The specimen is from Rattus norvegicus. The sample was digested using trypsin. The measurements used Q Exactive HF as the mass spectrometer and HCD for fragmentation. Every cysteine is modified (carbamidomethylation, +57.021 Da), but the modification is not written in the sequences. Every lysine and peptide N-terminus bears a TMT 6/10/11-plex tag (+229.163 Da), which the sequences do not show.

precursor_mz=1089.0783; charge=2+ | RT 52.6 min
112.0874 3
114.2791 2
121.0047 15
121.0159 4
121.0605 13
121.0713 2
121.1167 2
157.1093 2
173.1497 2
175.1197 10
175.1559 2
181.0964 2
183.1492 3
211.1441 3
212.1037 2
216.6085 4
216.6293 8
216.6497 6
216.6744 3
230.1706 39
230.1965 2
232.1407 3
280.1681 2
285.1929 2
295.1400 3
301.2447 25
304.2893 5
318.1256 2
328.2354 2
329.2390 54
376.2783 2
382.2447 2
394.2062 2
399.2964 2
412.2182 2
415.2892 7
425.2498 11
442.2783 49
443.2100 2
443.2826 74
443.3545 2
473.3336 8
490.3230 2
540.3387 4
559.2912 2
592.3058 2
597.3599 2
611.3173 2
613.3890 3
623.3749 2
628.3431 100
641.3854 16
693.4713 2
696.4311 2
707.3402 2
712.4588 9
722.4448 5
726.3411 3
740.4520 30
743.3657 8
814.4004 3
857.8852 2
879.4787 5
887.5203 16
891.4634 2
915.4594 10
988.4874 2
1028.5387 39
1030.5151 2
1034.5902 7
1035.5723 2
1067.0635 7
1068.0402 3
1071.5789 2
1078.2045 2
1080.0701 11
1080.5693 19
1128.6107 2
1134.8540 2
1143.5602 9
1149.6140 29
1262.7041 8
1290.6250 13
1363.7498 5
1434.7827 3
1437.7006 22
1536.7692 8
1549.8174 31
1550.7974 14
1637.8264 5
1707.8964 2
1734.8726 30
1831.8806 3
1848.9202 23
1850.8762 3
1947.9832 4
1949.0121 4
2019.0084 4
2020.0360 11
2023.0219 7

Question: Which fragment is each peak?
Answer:
112.0874  Imm-R-17
157.1093  y1-18
175.1197  y1
183.1492  int. PL-28
211.1441  int. PL
212.1037  int. NP
230.1706  cleaved tag
232.1407  y2
301.2447  a1
329.2390  b1
412.2182  int. NPTV
415.2892  a2
425.2498  y4-17
442.2783  y4
443.2826  b2
540.3387  b3
611.3173  y6-17
613.3890  a4
623.3749  b4-18
628.3431  y6
641.3854  b4
707.3402  int. PTVFFD
712.4588  a5
722.4448  b5-18
726.3411  y7-17
740.4520  b5
743.3657  y7
814.4004  y8
887.5203  b6
915.4594  y9
1028.5387  y10
1034.5902  b7
1080.0701  p-18^2
1080.5693  p-17^2
1143.5602  y11
1149.6140  b8
1262.7041  b9
1290.6250  y12
1363.7498  b10
1434.7827  b11
1437.7006  y13
1536.7692  y14
1549.8174  b12
1637.8264  y15
1734.8726  y16
1831.8806  y17-17
1848.9202  y17

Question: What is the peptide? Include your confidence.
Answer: VNPTVFFDITADGEPLGR - secure

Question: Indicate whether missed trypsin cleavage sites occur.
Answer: No site was missed.

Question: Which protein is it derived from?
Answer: Peptidyl-prolyl cis-trans isomerase A (Ppia, P10111), residues 2 to 19 (shared; other genes: 2).

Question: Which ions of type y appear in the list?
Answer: y1, y2, y4, y6, y7, y8, y9, y10, y11, y12, y13, y14, y15, y16 and y17.